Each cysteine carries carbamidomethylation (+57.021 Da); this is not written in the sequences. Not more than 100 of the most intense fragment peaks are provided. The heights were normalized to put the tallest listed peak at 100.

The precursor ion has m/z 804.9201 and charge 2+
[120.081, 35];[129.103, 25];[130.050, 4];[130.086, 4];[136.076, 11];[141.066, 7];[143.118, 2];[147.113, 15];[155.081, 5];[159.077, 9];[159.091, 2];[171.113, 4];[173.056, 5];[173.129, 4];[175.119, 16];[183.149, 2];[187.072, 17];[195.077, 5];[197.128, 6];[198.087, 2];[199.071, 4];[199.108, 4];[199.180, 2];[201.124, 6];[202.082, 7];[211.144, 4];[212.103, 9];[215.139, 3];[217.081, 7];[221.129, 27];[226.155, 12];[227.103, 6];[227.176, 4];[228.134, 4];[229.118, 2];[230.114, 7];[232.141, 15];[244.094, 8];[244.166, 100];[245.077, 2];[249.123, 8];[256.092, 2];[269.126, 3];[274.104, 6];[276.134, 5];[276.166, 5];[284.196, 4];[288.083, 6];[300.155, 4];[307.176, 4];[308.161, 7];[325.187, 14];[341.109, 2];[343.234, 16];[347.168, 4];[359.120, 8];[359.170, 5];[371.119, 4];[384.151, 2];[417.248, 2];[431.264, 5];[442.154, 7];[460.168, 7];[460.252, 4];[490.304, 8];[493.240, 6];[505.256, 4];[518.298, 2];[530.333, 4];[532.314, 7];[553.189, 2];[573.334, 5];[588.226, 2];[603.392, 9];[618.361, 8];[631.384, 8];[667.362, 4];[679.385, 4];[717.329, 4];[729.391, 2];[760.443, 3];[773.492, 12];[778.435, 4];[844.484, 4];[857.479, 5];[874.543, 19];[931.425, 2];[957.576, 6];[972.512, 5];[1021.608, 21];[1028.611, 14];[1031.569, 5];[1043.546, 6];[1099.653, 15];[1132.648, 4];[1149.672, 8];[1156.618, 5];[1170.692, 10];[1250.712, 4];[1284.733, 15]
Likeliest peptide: ADGN[+0.9840]TQFTGLLFVPK (0.98)
Formula: C74H113N17O23; Calculated monoisotopic mass: 1607.8195 Da; Precursor error: +3.8 ppm; Cleavages seen: 12 of 14; Observed mass: 1607.826 Da
Identified fragments: [(120.08, "Imm-F"), (129.10, "y1-H2O"), (130.09, "y1-NH3"), (147.11, "y1"), (159.08, "a2"), (187.07, "b2"), (226.16, "y2-H2O"), (244.09, "b3"), (244.17, "y2"), (256.09, "int(GN[+0.9840]T-H2O)"), (274.10, "int(GN[+0.9840]T)"), (284.20, "int(GLL)"), (288.08, "int(DGN[+0.9840])"), (341.11, "b4-H2O"), (343.23, "y3"), (359.12, "b4"), (431.26, "int(GLLF)"), (442.15, "b5-H2O"), (460.17, "b5"), (490.30, "y4"), (588.23, "b6"), (603.39, "y5"), (773.49, "y7"), (874.54, "y8"), (1021.61, "y9"), (1132.65, "y10-NH3"), (1149.67, "y10"), (1250.71, "y11")]

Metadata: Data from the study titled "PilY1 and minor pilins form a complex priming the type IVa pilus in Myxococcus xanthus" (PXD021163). Biological source: Myxococcus xanthus DK 1622. The sample: strain: DK1622 derivative. Proteins were digested with trypsin. Run on Q Exactive.